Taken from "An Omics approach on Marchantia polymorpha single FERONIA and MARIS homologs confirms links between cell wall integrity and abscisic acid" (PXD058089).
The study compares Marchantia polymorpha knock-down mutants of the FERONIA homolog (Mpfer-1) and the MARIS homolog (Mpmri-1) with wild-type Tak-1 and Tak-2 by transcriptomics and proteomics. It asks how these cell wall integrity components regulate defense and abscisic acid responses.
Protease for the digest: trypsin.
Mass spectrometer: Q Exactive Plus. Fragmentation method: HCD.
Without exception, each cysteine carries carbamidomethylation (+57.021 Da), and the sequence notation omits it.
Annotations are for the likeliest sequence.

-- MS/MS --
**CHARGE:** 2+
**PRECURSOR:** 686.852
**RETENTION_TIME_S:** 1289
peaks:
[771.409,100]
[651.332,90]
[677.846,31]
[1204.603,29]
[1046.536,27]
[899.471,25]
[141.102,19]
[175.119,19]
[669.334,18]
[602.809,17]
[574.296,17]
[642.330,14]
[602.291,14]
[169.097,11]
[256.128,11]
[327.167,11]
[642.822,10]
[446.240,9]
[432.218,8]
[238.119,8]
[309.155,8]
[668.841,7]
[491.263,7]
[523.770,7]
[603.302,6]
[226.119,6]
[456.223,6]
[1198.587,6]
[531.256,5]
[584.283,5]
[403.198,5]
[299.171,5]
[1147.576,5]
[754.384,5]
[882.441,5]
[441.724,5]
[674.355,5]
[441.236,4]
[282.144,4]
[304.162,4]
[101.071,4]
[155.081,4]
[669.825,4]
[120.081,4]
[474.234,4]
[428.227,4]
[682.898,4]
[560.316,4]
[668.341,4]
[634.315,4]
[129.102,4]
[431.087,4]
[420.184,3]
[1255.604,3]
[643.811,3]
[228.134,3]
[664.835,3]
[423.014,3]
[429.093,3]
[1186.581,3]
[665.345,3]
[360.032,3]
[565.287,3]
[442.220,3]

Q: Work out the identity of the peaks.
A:
101.071 → Imm-Q
120.081 → Imm-F
141.102 → a2
155.081 → int(PG)
169.097 → b2
175.119 → y1
226.119 → b3
238.119 → int(PGT-18)
256.128 → int(PGT)
299.171 → a4
304.162 → y2
309.155 → b4-18
327.167 → b4
403.198 → int(PGTF)
432.218 → y3
441.236 → y7-18(2+)
441.724 → y7-17(2+)
446.240 → a5
456.223 → b5-18
474.234 → b5
523.770 → y8(2+)
531.256 → int(PGTFQ)
560.316 → y4
565.287 → y9-18(2+)
574.296 → y9(2+)
584.283 → b6-18
602.291 → b6
602.809 → y10(2+)
642.330 → y11-18(2+)
642.822 → y11-17(2+)
651.332 → y11(2+)
674.355 → y5
677.846 → precursor-18(2+)
754.384 → y6-17
771.409 → y6
882.441 → y7-17
899.471 → y7
1046.536 → y8
1147.576 → y9
1186.581 → y10-18
1198.587 → b11
1204.603 → y10

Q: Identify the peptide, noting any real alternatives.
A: APGTFQPNKQER - high

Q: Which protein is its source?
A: Dirigent protein (AXG93_406s1150, A0A176VC58), residues 137 to 148; number of other genes with the same peptide: 1.

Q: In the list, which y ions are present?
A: y1, y2, y3, y4, y5, y6, y7, y8, y9, y10 and y11.

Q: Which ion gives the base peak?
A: The peak at m/z 771.409 is the ion y6, which here means the last 6 residues (PNKQER), charge 1+.